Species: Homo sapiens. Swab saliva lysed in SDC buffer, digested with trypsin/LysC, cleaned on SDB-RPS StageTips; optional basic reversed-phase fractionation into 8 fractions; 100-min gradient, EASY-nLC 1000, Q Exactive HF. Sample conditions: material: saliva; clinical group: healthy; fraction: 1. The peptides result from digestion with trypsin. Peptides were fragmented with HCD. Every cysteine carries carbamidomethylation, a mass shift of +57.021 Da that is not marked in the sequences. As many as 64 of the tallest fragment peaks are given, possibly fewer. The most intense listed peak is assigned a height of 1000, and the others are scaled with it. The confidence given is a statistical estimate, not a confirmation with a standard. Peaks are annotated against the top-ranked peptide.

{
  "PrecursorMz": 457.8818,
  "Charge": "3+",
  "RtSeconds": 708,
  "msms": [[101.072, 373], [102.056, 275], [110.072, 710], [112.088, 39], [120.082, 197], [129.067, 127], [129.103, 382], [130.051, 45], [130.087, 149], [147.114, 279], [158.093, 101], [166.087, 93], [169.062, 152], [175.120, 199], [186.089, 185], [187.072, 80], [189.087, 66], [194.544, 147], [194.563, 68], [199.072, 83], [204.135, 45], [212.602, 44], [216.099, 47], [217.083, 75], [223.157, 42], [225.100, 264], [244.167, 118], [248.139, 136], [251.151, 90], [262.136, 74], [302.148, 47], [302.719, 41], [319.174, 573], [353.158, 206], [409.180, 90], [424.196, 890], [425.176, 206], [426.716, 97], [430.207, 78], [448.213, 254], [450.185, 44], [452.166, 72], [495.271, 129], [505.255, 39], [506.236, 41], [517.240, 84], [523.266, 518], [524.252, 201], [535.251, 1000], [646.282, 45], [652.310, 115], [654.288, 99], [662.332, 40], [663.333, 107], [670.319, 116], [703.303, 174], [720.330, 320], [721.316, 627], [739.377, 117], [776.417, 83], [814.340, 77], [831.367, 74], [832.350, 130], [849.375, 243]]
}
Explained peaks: 175.120 y1; 319.174 y3; 535.251 y5; 721.316 y7; 849.375 y8; 225.100 b2; 353.158 b3; 424.196 b4; 212.602 b4++; 523.266 b5; 262.136 b5++; 158.093 y1-NH3; 302.148 y3-NH3; 430.207 y4-H2O; 216.099 y4-NH3++; 517.240 y5-H2O; 646.282 y6-H2O; 703.303 y7-H2O; 831.367 y8-H2O; 832.350 y8-NH3; 505.255 b5-H2O; 506.236 b5-NH3; 495.271 a5; 186.089 QG internal; 187.072 GQ(+0.98) internal; 189.087 Q(+0.98)S-CO internal; 199.072 Q(+0.98)S-H2O internal; 217.083 Q(+0.98)S internal; 101.072 Q immonium; 102.056 E immonium; 110.072 H immonium; 112.088 R-NH3 immonium
Ranking:
  HSQAVQGQ(+0.98)SEGSR: 50%
  HSQAVQ(+0.98)GQSEGSR: 45%
Same sequence; the site is what is uncertain.